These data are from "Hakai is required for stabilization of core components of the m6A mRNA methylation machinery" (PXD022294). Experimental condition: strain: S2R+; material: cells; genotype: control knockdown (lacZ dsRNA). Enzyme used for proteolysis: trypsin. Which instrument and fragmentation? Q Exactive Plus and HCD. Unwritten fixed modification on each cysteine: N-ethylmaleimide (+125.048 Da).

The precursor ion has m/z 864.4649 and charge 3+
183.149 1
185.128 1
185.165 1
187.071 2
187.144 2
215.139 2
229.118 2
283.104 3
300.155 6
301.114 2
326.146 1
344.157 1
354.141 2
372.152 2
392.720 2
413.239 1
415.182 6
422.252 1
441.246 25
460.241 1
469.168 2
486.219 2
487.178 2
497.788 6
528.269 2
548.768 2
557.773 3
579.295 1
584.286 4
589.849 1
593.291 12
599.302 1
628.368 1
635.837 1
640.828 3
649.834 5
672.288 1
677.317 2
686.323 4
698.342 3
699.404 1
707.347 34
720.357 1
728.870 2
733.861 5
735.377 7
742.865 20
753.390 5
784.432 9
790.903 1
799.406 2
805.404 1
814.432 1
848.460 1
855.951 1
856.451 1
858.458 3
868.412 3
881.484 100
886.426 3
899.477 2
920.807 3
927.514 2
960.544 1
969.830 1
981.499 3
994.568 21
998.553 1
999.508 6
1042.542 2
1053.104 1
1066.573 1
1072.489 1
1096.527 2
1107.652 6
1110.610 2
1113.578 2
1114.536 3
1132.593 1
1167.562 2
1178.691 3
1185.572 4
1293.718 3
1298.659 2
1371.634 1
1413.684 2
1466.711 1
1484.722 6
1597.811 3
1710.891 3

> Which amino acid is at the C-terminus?
Lysine [K].

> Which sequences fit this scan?
EGNADGKTLIDALDAILPPARPTDK - 0.99

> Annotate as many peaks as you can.
m/z 881.484: y8+
m/z 707.347: b14++
m/z 441.246: y8++
m/z 994.568: y9+
m/z 742.865: b15++
m/z 593.291: b12++
m/z 784.432: y7+
m/z 415.182: internal DALD
m/z 1484.722: b15+
m/z 300.155: internal IDA
m/z 497.788: y9++
m/z 999.508: b10+
m/z 1107.652: y10+
m/z 649.834: b13++
m/z 733.861: b15-H2O++
m/z 584.286: b12-H2O++
m/z 1185.572: b12+
m/z 858.458: parent-H2O+++
m/z 1293.718: y12+
m/z 640.828: b13-H2O++
m/z 1597.811: b16+
m/z 557.773: b11++
m/z 283.104: b3-H2O+
m/z 1710.891: b17+
m/z 981.499: b10-H2O+
m/z 698.342: b14-H2O++
m/z 1178.691: y11+
m/z 886.426: b9+
m/z 1114.536: b11+
m/z 868.412: b9-H2O+
m/z 1167.562: b12-H2O+
m/z 799.406: b16++
m/z 1096.527: b11-H2O+
m/z 548.768: b11-H2O++
m/z 301.114: b3+
m/z 1298.659: b13+
m/z 1413.684: b14+
m/z 372.152: b4+
m/z 215.139: internal TL
m/z 187.144: internal TL-CO
m/z 487.178: b5+
m/z 229.118: internal ID
m/z 187.071: b2+
m/z 469.168: b5-H2O+
m/z 392.720: y7++
m/z 354.141: b4-H2O+
m/z 1110.610: y21++
m/z 460.241: y4+
m/z 960.544: y18++
m/z 422.252: internal PPAR
m/z 344.157: a4+
m/z 856.451: b17++ isotope
m/z 589.849: y11++
m/z 1466.711: b15-H2O+
m/z 185.128: internal AL
m/z 672.288: b7+
m/z 1053.104: y20++
m/z 413.239: internal LIDA
m/z 1066.573: b21++
m/z 855.951: b17++

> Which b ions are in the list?
b2, b3, b4, b5, b7, b9, b10, b11, b12, b13, b14, b15, b16, b17 and b21.